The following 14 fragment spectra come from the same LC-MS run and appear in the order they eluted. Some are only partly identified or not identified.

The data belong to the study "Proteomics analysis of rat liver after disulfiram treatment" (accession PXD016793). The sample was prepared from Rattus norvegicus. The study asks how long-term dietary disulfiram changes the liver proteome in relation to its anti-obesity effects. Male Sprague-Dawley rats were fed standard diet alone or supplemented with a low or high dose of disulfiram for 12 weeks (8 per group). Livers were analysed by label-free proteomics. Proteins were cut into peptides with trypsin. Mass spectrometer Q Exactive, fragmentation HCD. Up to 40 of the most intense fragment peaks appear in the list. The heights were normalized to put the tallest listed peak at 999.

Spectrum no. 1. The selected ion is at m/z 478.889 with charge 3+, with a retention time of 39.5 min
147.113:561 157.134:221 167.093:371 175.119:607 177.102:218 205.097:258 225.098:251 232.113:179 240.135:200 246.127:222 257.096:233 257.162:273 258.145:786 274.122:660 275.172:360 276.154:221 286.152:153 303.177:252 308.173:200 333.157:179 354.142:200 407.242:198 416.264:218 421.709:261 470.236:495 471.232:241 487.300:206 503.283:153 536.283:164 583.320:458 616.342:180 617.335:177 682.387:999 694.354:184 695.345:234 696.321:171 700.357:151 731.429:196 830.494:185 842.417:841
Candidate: SHEFTNSENLEK (0.90)
Molecular formula: C60H91N17O24
Explained intensity: 18%
Cleavages seen: 5 of 11
Annotation:
ion	m/z
y(1)	147.113
b(2)	225.098
y(2)-H2O	258.145
y(2)	276.154
b(3)	354.142
y(4)	503.283

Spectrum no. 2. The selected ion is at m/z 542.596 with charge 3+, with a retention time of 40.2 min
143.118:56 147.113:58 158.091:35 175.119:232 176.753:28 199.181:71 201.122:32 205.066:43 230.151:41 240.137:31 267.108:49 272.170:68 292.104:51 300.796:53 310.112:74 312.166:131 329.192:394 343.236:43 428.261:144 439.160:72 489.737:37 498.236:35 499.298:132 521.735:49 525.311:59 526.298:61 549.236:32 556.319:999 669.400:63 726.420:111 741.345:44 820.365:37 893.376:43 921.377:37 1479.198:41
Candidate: GDHEKGEM(ox)GLGAVPGR (0.99)
Molecular formula: C66H108N22O24S
Explained intensity: 73%
Cleavages seen: 9 of 15
Annotation:
ion	m/z
y(1)-NH3	158.091
y(1)	175.119
int. HE	267.108
b(3)-H2O	292.104
b(3)	310.112
y(3)-NH3	312.166
y(3)	329.192
y(4)	428.261
b(4)	439.160
y(5)	499.298
b(5)-H2O	549.236
y(6)	556.319
y(7)	669.400
y(8)	726.420
b(9)-CH4SO	893.376

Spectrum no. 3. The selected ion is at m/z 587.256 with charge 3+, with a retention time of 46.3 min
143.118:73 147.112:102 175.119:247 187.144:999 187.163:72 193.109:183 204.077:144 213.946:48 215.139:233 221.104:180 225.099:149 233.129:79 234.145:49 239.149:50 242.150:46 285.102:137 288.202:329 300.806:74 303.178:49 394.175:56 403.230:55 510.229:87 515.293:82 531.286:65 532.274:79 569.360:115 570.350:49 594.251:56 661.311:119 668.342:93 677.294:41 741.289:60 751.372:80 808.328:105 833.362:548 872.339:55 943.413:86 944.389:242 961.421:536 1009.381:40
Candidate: HSVGELQHMM(ox)AEC(cam)SK (0.85)
Molecular formula: C70H114N22O25S3
Explained intensity: 14%
Cleavages seen: 8 of 14
Annotation:
ion	m/z
y(1)	147.112
b(2)	225.099
y(2)	234.145
y(3)	394.175
b(5)	510.229
y(5)	594.251
y(6)-CH4SO	677.294
y(6)	741.289
b(7)	751.372
y(7)-CH4SO	808.328
y(8)	1009.381

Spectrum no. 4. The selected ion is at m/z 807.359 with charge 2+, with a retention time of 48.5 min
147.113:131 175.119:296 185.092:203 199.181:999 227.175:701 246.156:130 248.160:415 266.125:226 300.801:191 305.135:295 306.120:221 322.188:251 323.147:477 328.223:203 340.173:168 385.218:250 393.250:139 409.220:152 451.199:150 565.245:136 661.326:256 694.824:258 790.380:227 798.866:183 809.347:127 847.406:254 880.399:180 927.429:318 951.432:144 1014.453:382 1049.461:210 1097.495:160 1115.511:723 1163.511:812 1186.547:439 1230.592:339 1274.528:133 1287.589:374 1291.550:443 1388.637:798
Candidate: ANHQNSDQYFYAR (0.99)
Molecular formula: C70H96N22O23
Explained intensity: 30%
Cleavages seen: 7 of 12
Annotation:
ion	m/z
y(1)	175.119
y(2)	246.156
b(3)-H2O	305.135
b(3)-NH3	306.120
b(3)	323.147
y(3)	409.220
b(4)	451.199
b(5)	565.245
y(6)	847.406
y(8)	1049.461
y(9)	1163.511
y(10)-NH3	1274.528
y(10)	1291.550

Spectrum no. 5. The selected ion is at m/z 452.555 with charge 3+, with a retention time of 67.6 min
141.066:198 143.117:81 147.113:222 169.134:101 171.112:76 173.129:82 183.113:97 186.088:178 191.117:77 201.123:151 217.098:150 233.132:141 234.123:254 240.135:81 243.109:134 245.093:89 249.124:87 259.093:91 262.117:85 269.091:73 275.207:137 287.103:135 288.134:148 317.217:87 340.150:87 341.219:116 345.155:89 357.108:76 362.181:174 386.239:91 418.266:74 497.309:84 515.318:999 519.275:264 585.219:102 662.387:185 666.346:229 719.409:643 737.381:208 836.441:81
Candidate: NFEEVAFDEKK (0.99)
Molecular formula: C61H90N14O21
Explained intensity: 26%
Cleavages seen: 7 of 10
Annotation:
ion	m/z
y(1)	147.113
a(2)	234.123
b(2)-NH3	245.093
b(2)	262.117
y(2)	275.207
y(3)-H2O	386.239
y(4)	519.275
y(5)	666.346
y(6)	737.381
y(7)	836.441

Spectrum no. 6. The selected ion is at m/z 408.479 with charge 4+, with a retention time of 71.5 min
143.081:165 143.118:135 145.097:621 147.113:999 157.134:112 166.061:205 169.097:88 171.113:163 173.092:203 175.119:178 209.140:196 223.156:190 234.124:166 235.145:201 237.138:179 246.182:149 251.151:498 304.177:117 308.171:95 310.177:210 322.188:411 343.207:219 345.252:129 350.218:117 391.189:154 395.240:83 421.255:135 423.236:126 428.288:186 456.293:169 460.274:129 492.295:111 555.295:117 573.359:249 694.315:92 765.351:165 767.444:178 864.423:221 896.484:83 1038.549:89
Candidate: TALHVAAAEGHIDVVK (0.98)
Molecular formula: C72H119N21O22
Explained intensity: 49%
Cleavages seen: 11 of 15
Annotation:
ion	m/z
a(2)	145.097
y(1)	147.113
b(2)	173.092
y(2)	246.182
int. HVA	308.171
int. ALH	322.188
y(3)	345.252
int. LHV	350.218
a(4)	395.240
int. ALHV	421.255
b(4)	423.236
y(4)	460.274
y(11)++	555.295
y(5)	573.359
y(7)	767.444
y(8)	896.484
y(10)	1038.549

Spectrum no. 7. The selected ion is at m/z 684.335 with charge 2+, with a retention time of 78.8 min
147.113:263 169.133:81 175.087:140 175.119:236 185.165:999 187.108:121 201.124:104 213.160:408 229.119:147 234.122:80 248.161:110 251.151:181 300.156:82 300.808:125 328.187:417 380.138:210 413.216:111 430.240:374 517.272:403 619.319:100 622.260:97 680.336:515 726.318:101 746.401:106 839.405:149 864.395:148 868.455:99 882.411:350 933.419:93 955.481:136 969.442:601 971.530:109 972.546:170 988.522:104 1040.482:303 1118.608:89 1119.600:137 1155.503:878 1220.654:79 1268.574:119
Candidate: (pyro)-QMHLESPSLQSK (0.90)
Molecular formula: C58H94N16O20S
Explained intensity: 9%
Cleavages seen: 3 of 11
Annotation:
ion	m/z
y(1)	147.113
b(3)	380.138
b(5)	622.260
y(7)	746.401
y(9)	988.522

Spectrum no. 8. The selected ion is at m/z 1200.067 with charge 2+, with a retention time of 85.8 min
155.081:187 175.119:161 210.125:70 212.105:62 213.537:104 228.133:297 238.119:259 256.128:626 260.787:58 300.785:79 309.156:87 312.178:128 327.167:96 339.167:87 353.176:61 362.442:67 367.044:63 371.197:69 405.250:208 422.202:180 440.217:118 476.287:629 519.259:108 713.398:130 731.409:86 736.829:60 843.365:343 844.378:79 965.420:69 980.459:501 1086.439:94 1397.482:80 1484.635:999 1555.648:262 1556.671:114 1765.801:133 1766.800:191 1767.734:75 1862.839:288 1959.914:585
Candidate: (ac)-AAPGTPPPLAPETAGADSGGGSGEHR (0.90)
Molecular formula: C100H155N31O38
Explained intensity: 78%
Cleavages seen: 10 of 25
Annotation:
ion	m/z
int. PG	155.081
y(1)	175.119
int. PGT-H2O	238.119
int. PGT	256.128
y(2)	312.178
int. APGT	327.167
b(4)	339.167
int. PPPL	405.250
b(5)-H2O	422.202
b(5)	440.217
int. PPPLA	476.287
b(6)-H2O	519.259
y(9)	843.365
y(21)++	980.459
y(12)	1086.439
y(16)	1484.635
y(17)	1555.648
y(19)	1765.801
y(19) M+1	1766.800
y(20)	1862.839
y(21)	1959.914

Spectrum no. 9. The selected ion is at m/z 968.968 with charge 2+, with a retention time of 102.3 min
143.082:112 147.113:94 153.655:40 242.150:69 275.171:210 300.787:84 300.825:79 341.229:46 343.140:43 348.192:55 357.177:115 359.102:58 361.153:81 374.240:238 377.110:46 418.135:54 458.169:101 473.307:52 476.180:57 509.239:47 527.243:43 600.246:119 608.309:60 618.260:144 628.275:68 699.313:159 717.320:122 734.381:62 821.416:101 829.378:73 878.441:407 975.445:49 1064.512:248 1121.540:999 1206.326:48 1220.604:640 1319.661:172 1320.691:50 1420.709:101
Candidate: AAVDC(cam)TVVGWGSC(cam)TVVGAK (0.99)
Molecular formula: C82H133N23O27S2
Explained intensity: 83%
Cleavages seen: 15 of 18
Annotation:
ion	m/z
b(2)	143.082
y(1)	147.113
b(3)	242.150
y(3)	275.171
int. C(cam)TV-H2O	343.140
b(4)	357.177
int. DC(cam)T-H2O	359.102
int. C(cam)TV	361.153
y(4)	374.240
int. DC(cam)T	377.110
y(5)	473.307
int. VDC(cam)T	476.180
b(6)-H2O	600.246
b(6)	618.260
b(7)-H2O	699.313
b(7)	717.320
y(7)	734.381
y(8)	821.416
y(9)	878.441
y(10)	1064.512
y(11)	1121.540
y(12)	1220.604
y(13)	1319.661
y(14)	1420.709

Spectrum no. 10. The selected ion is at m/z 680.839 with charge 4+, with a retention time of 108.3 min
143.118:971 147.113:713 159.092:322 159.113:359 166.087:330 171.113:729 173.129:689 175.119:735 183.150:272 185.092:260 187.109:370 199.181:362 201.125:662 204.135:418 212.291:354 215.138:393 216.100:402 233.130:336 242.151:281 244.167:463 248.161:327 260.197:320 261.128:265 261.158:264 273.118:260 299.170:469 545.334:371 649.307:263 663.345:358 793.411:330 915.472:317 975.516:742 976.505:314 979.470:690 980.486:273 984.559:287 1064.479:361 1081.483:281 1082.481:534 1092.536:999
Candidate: GLQVVEHAC(cam)SVTSLM(ox)LGETM(ox)PSITK (0.90)
Molecular formula: C114H194N30O40S3
Explained intensity: 28%
Cleavages seen: 7 of 24
Annotation:
ion	m/z
a(2)	143.118
y(1)	147.113
b(2)	171.113
y(2)	248.161
b(3)	299.170
y(5)	545.334
y(7)	793.411
y(9)	979.470
b(10)-NH3	1064.479

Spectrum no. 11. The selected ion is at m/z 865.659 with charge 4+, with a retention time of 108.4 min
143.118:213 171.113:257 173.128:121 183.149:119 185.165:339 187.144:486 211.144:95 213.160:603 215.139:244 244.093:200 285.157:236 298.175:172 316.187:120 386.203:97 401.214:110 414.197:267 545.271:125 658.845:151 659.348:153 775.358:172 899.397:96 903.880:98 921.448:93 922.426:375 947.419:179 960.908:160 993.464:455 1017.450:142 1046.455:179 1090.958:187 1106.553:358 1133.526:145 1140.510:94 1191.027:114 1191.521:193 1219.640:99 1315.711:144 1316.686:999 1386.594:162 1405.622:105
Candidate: LVLPGGIDTHTHM(ox)QFPFM(ox)GSQSVDDFHQGTK (0.60)
Annotation:
ion	m/z
a(2)	185.165
b(2)	213.160
y(8)	947.419
y(10)	1133.526
y(13)	1405.622

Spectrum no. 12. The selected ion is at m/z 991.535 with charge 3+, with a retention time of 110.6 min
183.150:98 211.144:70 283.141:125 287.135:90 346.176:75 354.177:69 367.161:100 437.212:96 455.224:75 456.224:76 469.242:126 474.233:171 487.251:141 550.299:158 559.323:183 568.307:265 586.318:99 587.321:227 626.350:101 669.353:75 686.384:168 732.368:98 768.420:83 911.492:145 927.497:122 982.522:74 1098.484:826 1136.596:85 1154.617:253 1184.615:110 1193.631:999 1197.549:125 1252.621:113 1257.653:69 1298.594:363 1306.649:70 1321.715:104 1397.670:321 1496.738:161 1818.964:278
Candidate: LPTFGAPGQATIPDATLKPNAPQPNSAAVK (0.90)
Molecular formula: C133H214N36O41
Explained intensity: 57%
Cleavages seen: 10 of 29
Annotation:
ion	m/z
a(2)	183.150
b(2)	211.144
int. PGQ	283.141
int. PTF	346.176
int. APGQ	354.177
int. PQPN	437.212
int. PGQAT	455.224
int. PTFGA	474.233
a(6)	559.323
int. PGQATI	568.307
b(6)	587.321
int. PDATLK	626.350
y(7)-NH3	669.353
y(7)	686.384
y(15)++	768.420
y(9)	911.492
y(10)	982.522
b(12)-H2O	1136.596
b(12)	1154.617
y(24)-H2O++	1184.615
y(12)	1193.631
y(26)++	1257.653
y(13)	1321.715
y(18)	1818.964

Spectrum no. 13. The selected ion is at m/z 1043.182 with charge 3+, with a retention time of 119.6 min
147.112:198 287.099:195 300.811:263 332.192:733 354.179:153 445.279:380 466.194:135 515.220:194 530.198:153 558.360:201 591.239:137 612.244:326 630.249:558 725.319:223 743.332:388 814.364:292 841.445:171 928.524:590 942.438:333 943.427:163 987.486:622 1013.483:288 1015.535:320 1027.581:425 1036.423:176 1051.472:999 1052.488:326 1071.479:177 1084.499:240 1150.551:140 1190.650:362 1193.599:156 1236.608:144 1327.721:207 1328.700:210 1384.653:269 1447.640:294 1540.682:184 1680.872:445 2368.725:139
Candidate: ETFHDIAQAASEFPGAQHYVGGNAALIGQK (0.99)
Molecular formula: C139H207N39O44
Explained intensity: 56%
Cleavages seen: 16 of 29
Annotation:
ion	m/z
y(1)	147.112
y(3)	332.192
y(4)	445.279
b(4)	515.220
y(5)	558.360
b(5)-H2O	612.244
b(5)	630.249
b(6)-H2O	725.319
b(6)	743.332
b(7)	814.364
y(10)	928.524
b(8)	942.438
b(9)	1013.483
y(11)	1027.581
b(10)	1084.499
y(12)	1190.650
y(13)	1327.721
b(13)	1447.640
y(17)	1680.872

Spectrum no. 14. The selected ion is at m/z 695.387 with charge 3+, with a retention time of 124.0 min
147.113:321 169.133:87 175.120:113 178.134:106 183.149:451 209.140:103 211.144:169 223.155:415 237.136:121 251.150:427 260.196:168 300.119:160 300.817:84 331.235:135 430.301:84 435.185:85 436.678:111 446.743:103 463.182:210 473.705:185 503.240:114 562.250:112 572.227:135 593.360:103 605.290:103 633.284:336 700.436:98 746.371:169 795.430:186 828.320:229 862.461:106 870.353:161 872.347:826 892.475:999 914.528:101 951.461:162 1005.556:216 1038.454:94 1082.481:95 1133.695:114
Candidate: DTEQHGGLIPVHSLNLLLK (0.60)
Annotation:
ion	m/z
y(1)	147.113
y(2)	260.196
y(13)-NH3++	700.436
b(9)	951.461
y(10)	1133.695